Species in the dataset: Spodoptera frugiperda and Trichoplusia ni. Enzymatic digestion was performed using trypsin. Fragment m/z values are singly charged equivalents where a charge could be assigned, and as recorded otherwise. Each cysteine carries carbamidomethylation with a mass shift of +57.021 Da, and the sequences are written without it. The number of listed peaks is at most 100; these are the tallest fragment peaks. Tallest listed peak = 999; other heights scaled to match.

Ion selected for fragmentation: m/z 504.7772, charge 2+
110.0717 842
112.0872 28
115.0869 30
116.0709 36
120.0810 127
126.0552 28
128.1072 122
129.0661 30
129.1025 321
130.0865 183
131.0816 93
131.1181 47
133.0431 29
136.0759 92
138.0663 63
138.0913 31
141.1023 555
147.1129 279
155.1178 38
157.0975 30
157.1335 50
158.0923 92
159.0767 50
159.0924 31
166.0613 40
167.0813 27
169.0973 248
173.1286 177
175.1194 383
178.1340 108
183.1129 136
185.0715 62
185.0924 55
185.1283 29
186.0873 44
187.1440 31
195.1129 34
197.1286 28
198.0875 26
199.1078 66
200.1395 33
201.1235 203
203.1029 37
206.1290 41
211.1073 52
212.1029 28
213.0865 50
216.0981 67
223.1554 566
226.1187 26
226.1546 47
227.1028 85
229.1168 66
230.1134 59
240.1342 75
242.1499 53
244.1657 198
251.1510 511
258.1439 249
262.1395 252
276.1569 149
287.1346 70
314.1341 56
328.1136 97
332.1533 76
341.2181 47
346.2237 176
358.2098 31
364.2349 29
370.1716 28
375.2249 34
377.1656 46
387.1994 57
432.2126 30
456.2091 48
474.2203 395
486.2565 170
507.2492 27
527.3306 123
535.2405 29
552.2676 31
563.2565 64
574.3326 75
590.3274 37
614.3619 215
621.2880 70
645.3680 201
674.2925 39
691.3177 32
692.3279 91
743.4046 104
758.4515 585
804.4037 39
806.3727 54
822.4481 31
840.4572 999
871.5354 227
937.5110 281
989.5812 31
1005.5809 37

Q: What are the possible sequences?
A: APPESPALAR
Match confidence: 0.99

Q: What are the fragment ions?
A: 112.0872 is imm. R-NH3; 141.1023 is a2; 158.0923 is y1-NH3; 169.0973 is b2; 175.1194 is y1; 314.1341 is internal-PES; 527.3306 is y5; 614.3619 is y6; 743.4046 is y7; 822.4481 is y8-H2O; 840.4572 is y8; 937.5110 is y9

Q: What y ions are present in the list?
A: y1, y5, y6, y7, y8 and y9.